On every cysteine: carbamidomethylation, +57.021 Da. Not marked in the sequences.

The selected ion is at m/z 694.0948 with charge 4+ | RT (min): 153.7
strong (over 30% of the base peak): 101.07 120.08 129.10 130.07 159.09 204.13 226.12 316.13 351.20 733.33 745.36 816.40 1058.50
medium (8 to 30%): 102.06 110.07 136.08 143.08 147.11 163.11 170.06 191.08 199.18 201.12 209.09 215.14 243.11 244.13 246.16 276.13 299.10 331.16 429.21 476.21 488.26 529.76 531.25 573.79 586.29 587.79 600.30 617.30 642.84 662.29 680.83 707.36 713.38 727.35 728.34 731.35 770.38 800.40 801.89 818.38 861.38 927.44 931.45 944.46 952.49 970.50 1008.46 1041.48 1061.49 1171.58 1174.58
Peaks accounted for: 101.07 imm Q, 102.06 imm E, 110.07 imm H, 120.08 imm F, 129.10 y1-H2O, 147.11 y1, 159.09 imm W, 204.13 y2, 243.11 internal NQ, 316.13 internal WE, 351.20 y3, 429.21 internal IWE, 488.26 y4, 529.76 y9²⁺, 531.25 b10²⁺, 586.29 y10²⁺, 587.79 b11²⁺, 617.30 y5, 642.84 y11²⁺, 680.83 b12²⁺, 707.36 y12²⁺, 727.35 y6-H2O, 728.34 y6-NH3, 745.36 y6, 800.40 y13²⁺, 801.89 b14²⁺, 816.40 y7, 927.44 y8-NH3, 944.46 y8, 970.50 b17-H2O²⁺, 1041.48 y9-NH3, 1058.50 y9, 1061.49 b10, 1171.58 y10, 1174.58 b11
ID: ARSM[Oxidation]GGKEDLIWELLNQAQEHFGK (very likely, 90%)
Elemental formula: C121H189N35O38S
Monoisotopic mass: 2772.3653 Da
Cleavages seen: 14 of 23
Protein: Serotransferrin (TF, P02787)
Protein positions: 272-295

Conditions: Material from Homo sapiens was analysed. Fragmented by HCD.